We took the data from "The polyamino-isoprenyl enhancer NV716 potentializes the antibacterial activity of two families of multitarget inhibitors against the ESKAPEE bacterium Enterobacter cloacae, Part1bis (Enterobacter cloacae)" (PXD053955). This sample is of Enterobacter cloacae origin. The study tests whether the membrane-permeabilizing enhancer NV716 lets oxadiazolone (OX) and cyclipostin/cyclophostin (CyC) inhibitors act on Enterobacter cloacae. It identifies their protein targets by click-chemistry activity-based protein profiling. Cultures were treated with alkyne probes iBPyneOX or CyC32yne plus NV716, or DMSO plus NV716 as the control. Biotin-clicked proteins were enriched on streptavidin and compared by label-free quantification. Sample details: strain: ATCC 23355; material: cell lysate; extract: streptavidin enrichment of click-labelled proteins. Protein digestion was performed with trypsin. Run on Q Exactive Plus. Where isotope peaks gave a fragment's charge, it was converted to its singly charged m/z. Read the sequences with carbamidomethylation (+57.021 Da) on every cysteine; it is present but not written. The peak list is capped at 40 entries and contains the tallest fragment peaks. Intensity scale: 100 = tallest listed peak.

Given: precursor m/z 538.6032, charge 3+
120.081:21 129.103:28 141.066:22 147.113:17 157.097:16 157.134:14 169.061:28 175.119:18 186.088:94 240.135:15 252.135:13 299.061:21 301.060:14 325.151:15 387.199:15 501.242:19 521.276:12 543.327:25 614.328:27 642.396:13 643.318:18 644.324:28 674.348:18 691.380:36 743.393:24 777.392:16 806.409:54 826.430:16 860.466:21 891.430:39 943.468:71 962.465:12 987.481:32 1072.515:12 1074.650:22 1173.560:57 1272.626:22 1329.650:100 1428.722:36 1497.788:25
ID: ANVGVTEHN[Deamidated]GITCLK
Probability correct: 99%
Alternative assignments: n/a
Modified residues: deamidation on N9
Elemental formula: C67H112N20O24S
Precursor mass error: -0.1 ppm
Share of listed intensity explained: 55%
Cleavages seen: 10 of 14
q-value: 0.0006
Stretches of unproven order: A1-N2, G10-I11, T12-L14
Identified fragments: 129.103 -> y1-H2O+, 147.113 -> y1+, 157.097 -> int(VG), 169.061 -> b2-NH3+, 186.088 -> b2+, 252.135 -> y4-H2O++, 325.151 -> b4-NH3+, 521.276 -> y4+, 691.380 -> y6+, 806.409 -> y7+, 943.468 -> y8+, 1072.515 -> y9+, 1173.560 -> y10+, 1272.626 -> y11+, 1329.650 -> y12+, 1428.722 -> y13+